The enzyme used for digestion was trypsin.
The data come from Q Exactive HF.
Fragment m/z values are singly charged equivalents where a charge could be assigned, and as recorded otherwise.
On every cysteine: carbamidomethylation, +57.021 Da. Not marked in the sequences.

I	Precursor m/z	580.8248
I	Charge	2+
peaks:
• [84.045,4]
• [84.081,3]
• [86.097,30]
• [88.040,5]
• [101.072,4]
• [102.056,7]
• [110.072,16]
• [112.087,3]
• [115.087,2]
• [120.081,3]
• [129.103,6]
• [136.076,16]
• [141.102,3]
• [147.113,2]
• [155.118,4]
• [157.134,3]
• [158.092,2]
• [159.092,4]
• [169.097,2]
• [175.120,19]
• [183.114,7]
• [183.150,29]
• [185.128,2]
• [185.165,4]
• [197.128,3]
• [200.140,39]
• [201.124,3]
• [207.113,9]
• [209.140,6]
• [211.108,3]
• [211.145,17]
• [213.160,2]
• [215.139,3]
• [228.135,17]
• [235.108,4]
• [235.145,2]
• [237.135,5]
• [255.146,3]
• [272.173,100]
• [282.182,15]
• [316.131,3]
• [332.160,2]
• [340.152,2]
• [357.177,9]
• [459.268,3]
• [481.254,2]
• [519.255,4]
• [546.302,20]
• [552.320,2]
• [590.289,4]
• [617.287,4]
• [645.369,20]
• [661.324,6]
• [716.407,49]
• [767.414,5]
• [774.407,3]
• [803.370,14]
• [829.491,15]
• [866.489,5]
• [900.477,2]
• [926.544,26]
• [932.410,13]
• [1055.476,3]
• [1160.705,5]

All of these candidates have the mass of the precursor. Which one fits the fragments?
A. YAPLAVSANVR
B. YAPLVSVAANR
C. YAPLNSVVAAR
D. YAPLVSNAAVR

Which one? A, YAPLAVSANVR. Matching the b and y ions to the spectrum gives 9 for A, 6 for B, 6 for C and 6 for D.

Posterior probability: 99%
Peak annotations: 86.10 imm(L/I), 112.09 imm(R-NH3), 136.08 imm(Y), 158.09 y1-NH3, 175.12 y1, 207.11 a2, 235.11 b2, 282.18 internal APL, 332.16 b3, 459.27 y4, 546.30 y5, 645.37 y6, 716.41 y7, 829.49 y8, 926.54 y9